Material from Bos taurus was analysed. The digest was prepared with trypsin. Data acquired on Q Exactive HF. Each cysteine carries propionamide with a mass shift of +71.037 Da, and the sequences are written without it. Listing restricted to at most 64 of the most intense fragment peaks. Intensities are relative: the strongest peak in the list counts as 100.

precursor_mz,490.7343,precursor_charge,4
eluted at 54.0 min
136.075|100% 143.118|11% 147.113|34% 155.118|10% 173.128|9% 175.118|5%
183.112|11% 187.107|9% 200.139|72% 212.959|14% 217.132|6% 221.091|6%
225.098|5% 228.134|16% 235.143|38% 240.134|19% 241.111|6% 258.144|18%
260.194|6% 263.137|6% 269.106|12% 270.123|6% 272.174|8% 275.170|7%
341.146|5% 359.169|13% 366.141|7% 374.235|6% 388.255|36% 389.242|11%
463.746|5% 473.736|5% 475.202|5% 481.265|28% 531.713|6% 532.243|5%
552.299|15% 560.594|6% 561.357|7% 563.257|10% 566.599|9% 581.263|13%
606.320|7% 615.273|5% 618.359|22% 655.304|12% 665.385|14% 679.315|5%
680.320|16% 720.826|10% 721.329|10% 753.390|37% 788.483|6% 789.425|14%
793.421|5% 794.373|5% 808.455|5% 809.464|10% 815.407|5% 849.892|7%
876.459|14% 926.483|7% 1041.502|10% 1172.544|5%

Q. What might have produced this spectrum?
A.
- VYGTVMHMN[+0.9840]HGNPFNLK (confidence 0.99)

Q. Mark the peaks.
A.
- 136.075: Y immonium
- 147.113: y1
- 235.143: a2
- 240.134: GTV-18 internal
- 258.144: GTV internal
- 260.194: y2
- 263.137: b2
- 359.169: NPF internal
- 374.235: y3
- 463.746: y8^2+
- 566.599: y15^3+
- 618.359: y5
- 655.304: y11^2+
- 720.826: y12^2+
- 721.329: y12^2+ isotope
- 789.425: y7
- 926.483: y8
- 1041.502: y9
- 1172.544: y10

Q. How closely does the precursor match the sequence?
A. The calculated m/z equals 490.7356; accordingly, the error equals -2.6 ppm.

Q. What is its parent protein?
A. Glycine N-acyltransferase (GLYAT, Q2KIR7), residues 27 to 43 (shared; other genes: 1).

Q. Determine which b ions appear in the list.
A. b2.

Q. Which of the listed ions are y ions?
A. y1, y2, y3, y5, y7, y8, y9, y10, y11, y12 and y15.